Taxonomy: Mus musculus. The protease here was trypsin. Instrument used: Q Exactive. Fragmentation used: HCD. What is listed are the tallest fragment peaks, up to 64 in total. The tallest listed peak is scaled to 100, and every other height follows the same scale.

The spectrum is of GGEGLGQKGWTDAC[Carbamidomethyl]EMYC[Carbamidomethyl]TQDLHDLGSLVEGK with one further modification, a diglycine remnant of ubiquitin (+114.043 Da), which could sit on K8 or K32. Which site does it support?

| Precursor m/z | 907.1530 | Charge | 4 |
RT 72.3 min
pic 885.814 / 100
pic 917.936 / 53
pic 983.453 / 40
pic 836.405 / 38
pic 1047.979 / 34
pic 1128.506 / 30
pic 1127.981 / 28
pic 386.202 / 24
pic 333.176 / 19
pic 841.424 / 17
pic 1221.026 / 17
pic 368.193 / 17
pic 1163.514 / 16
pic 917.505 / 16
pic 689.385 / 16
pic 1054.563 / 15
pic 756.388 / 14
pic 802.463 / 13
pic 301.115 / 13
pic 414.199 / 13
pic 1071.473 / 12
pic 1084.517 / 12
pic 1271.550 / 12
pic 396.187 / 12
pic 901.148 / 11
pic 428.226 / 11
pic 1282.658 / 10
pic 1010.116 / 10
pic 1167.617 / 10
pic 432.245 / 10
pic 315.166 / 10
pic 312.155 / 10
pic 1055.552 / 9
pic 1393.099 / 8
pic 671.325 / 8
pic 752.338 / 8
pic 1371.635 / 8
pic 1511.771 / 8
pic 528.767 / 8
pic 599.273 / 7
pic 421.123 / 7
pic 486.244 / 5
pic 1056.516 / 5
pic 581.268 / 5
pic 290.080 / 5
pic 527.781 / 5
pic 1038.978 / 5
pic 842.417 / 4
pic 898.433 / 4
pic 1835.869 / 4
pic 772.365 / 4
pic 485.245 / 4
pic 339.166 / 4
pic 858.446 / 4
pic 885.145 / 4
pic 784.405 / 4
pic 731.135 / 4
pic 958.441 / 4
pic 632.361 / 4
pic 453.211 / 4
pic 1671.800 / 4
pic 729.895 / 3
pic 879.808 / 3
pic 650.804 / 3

Modified at K8: GGEGLGQK[GG]GWTDAC[Carbamidomethyl]EMYC[Carbamidomethyl]TQDLHDLGSLVEGK. Placement on K8 fits y15^2 at 836.405, y16^2 at 917.936 and y17^2 at 983.453; placement on K32 does not.

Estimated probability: 99%
Peak labels: 333.176 is y3, 432.245 is y4, 632.361 is y6, 689.385 is y7, 802.463 is y8, 917.505 is y9, 1054.563 is y10, 527.781 is y10^2, 1282.658 is y12, 428.226 is y12^3, 1511.771 is y14, 756.388 is y14^2, 1671.800 is y15, 836.405 is y15^2, 917.936 is y16^2, 983.453 is y17^2, 1047.979 is y18^2, 1127.981 is y19^2, 752.338 is y19^3, 1163.514 is y20^2, 1221.026 is y21^2, 1271.550 is y22^2, 1393.099 is y24^2, 1071.473 is y27^3, 301.115 is b4, 414.199 is b5, 599.273 is b7, 841.424 is b8, 898.433 is b9, 1084.517 is b10, 650.804 is b12^2, 1371.635 is b13, 315.166 is y3-H2O, 1038.978 is y18-H2O^2, 396.187 is b5-H2O, 453.211 is b6-H2O, 581.268 is b7-H2O, 386.202 is a5, 1056.516 is a10, 290.080 is C[Carbamidomethyl]E internal, 421.123 is C[Carbamidomethyl]EM internal, 485.245 is GQK[GG]G internal, 486.244 is K[GG]GW internal